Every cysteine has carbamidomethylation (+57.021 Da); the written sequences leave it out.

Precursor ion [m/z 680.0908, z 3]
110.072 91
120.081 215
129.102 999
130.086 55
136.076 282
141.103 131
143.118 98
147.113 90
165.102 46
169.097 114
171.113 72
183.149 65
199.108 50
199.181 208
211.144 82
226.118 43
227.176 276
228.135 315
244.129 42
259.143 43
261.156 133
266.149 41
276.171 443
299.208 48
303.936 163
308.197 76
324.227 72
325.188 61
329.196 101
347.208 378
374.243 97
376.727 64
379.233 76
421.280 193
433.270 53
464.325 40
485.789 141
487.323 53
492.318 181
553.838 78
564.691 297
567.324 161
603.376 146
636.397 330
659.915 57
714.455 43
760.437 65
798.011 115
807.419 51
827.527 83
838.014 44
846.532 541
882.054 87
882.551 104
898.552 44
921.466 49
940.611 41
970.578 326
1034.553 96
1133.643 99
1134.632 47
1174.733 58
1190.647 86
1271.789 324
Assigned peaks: y1-H2O 129.102, y15^2 846.532, b2 276.171, b3 347.208, y11^2 636.397, y11 1271.789, y15^3 564.691, immonium F 120.081, internal-PPIL 421.280, y2 261.156, y14^2 798.011, y16^2+i 882.551, b3-H2O 329.196, y3 374.243, immonium H 110.072, y1 147.113, y16^2 882.054, y7 827.527, internal-APPI 379.233, internal-PPI 308.197, internal-PIL 324.227, y10 1174.733, y1-NH3 130.086, y4 487.323, b3-H2O^2 165.102, y15-NH3^2 838.014, y6 714.455, b2-NH3 259.143, y2-NH3 244.129, internal-APP 266.149, y8 940.611
Peptide: FKAPPILPPHLLQVILNK
Estimated confidence: 99%
PTMs: none
Calculated monoisotopic mass: 2037.2503 Da
Mass error: +0.1 ppm
Matched intensity: 58%
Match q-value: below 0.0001
Protein: 5'-AMP-activated protein kinase subunit beta-1 (Prkab1, Q9R078)
Position in protein: 200-217
Likely co-fragmented peptide: AVGVLNFLEEAAK (2+, m/z 680.88): b2 171.113, b3 228.135, y8 921.466, y9 1034.553, y11 1190.647

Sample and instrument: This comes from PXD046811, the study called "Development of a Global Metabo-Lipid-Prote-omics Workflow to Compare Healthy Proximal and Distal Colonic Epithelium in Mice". Derived from Mus musculus. MTBE/MeOH/NH4Cl extraction; protein pellet lysed in urea, reduced, alkylated, trypsin digested, C18 desalted; nanoLC Q Exactive HF-X, DDA, positive mode. Sample details: genotype: wild type; health: healthy. Proteins were cut into peptides with trypsin. Tandem mass spectra were obtained on Q Exactive HF-X by means of HCD fragmentation.